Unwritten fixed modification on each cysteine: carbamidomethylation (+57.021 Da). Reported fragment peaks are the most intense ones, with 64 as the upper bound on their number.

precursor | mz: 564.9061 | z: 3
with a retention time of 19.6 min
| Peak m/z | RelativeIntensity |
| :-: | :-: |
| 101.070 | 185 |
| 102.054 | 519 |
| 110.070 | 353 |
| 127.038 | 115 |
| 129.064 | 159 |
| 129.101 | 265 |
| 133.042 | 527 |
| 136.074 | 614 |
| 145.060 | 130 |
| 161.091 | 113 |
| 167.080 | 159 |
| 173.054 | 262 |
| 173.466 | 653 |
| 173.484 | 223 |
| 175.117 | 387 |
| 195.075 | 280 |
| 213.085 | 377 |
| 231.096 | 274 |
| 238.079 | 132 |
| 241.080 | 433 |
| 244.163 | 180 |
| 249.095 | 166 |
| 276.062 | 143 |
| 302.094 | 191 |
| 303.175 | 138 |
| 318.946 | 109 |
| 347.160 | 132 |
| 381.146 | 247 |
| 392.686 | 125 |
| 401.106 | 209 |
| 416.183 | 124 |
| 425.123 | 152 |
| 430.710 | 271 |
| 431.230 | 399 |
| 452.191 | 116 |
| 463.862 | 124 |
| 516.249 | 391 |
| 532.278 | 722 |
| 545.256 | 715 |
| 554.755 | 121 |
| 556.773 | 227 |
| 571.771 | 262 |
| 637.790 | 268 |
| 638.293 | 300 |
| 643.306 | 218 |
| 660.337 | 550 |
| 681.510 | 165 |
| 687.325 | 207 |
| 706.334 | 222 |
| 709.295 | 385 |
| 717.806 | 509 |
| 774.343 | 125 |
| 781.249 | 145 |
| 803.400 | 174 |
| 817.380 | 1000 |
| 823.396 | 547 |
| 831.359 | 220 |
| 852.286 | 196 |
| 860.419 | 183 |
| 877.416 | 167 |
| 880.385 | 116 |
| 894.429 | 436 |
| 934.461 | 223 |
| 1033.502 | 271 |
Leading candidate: EECDQHAYQTQQR, 99%
Molecular formula: C67H101N23O27S
Monoisotopic mass: 1691.6958 Da
Intensity explained: 50%
Bonds covered: 10 of 12
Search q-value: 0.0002
Neutral mass: 1691.696 Da
Residues the ladder does not order: D4-Q5
Peak assignments: 101.070 = imm(Q), 102.054 = a1, 110.070 = imm(H), 133.042 = imm(C(cam)), 136.074 = imm(Y), 175.117 = y1, 231.096 = a2, 241.080 = b2-H2O, 276.062 = internal CD, 303.175 = y2, 381.146 = internal DQH, 401.106 = b3-H2O, 431.230 = y3, 516.249 = y8 2+, 532.278 = y4, 637.790 = y10 2+, 638.293 = y10 2+ iso1, 643.306 = y5-NH3, 660.337 = y5, 709.295 = y11-NH3 2+, 717.806 = y11 2+, 781.249 = b6-H2O, 823.396 = y6, 852.286 = b7-H2O, 894.429 = y7

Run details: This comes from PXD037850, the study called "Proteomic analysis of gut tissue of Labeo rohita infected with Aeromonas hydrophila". Taxon: Labeo rohita. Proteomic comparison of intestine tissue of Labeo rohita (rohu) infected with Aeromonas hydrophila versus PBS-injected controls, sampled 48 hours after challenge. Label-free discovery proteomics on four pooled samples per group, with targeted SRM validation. Recorded for this sample: material: intestine tissue; treatment: vehicle (PBS injection); time: 48 hours post infection. Proteins were digested with trypsin. Note that the data were acquired on Orbitrap Fusion with HCD fragmentation.